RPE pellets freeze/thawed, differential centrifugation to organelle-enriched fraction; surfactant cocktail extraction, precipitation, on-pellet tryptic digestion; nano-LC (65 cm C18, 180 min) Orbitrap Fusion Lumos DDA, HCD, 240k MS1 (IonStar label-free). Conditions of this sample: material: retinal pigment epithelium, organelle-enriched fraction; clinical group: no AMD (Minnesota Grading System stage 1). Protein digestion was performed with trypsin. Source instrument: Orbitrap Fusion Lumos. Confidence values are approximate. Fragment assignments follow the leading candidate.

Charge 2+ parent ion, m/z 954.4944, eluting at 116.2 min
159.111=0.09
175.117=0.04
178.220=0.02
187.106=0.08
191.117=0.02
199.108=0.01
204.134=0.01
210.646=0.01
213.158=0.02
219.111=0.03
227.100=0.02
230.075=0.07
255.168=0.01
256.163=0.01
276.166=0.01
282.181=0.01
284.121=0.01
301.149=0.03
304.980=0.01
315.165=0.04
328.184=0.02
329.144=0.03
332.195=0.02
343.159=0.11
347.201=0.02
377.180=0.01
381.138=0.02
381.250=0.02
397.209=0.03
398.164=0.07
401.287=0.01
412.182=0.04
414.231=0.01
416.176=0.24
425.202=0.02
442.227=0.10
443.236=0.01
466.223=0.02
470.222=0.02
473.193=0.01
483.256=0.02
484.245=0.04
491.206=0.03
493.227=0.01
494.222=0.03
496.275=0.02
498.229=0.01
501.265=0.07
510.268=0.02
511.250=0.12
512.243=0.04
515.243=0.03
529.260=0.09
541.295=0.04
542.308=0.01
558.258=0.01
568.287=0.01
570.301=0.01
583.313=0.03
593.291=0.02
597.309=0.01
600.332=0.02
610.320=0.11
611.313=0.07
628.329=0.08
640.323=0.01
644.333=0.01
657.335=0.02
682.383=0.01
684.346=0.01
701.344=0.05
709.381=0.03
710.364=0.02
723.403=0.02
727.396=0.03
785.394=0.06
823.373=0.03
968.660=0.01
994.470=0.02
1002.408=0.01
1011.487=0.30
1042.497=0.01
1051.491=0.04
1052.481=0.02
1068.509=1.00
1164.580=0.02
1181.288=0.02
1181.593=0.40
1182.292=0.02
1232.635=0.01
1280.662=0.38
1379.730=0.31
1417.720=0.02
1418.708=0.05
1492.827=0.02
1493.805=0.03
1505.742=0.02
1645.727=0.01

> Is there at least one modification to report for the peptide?
The answer is no.

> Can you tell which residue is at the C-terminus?
Arginine, R.

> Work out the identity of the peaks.
y1: 175.117
y2: 276.166
y3: 347.201
y4: 510.268
y5: 657.335
y6: 785.394
y8: 1011.487
y9: 1068.509
y10: 1181.593
y11: 1280.662
y12: 1379.730
y13: 1492.827
b2: 187.106
b3: 301.149
b4: 416.176
b5: 529.260
b6: 628.329
b7: 727.396
y8-NH3: 994.470
y9-NH3: 1051.491
b3-NH3: 284.121
b4-H2O: 398.164
b5-H2O: 511.250
b6-H2O: 610.320
b7-H2O: 709.381
b7-NH3: 710.364
a2: 159.111
a5: 501.265
a6: 600.332
int(PE-CO): 199.108
int(IV): 213.158
int(PE): 227.100
int(ND): 230.075
int(DIV): 328.184
int(VND): 329.144
int(NDI): 343.159
int(LGPE): 397.209
int(GPEQ): 412.182
int(VNDI): 442.227

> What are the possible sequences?
SVNDIVVLGPEQFYATR
Certainty: confident, 99%

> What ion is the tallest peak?
m/z 1068.509 corresponds to y9, i.e. the last 9 residues (GPEQFYATR), charge 1+.

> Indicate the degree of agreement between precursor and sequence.
The computed m/z is 954.4967; the error is therefore -2.4 ppm.